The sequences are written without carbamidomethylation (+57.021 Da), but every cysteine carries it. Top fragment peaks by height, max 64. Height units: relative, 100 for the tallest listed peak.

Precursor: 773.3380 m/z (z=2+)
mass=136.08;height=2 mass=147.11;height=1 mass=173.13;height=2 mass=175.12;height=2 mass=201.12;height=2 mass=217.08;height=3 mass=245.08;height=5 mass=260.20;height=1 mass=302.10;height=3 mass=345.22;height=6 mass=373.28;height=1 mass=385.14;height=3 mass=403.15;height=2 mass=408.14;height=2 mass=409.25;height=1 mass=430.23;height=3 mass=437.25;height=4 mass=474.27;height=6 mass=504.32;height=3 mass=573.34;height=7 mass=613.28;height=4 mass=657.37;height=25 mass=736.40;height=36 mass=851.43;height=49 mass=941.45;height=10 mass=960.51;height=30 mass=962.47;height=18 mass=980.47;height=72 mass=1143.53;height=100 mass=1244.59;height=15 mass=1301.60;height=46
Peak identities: 175.12 (y1 +R), 345.22 (y3 +GL), 474.27 (y4 +E), 573.34 (y5 +V), 736.40 (y6 +Y), 851.43 (y7 +D), 980.47 (y8 +E), 1143.53 (y9 +Y), 1244.59 (y10 +T), 1301.60 (y11 +G), 245.08 (b2 +DQ[Deamidated]), 302.10 (b3 +G), 403.15 (b4 +T), 385.14 (b4-H2O), 217.08 (a2), 408.14 (internal YED), 136.08 (imm. Y)
Top candidate: DQ[Deamidated]GTYEDYVEGLR
Conf.: 0.98
Mods: deamidation on Q2
Elemental formula: C66H96N16O27
Mass error: -1.1 ppm
Intensity explained: 77%
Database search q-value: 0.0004
Taxon: Homo sapiens
Precursor neutral mass: 1544.661 Da
Order not shown by the fragments: D1-Q2, G11-L12

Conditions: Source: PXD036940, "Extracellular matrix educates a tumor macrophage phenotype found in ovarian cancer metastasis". Taxonomy: Homo sapiens. Sample details: clinical group: ovarian cancer metastasis; extract: ECM enrichment, urea solubilization, trypsin digest. Digestion protease: trypsin. Instrument for these spectra: Q Exactive.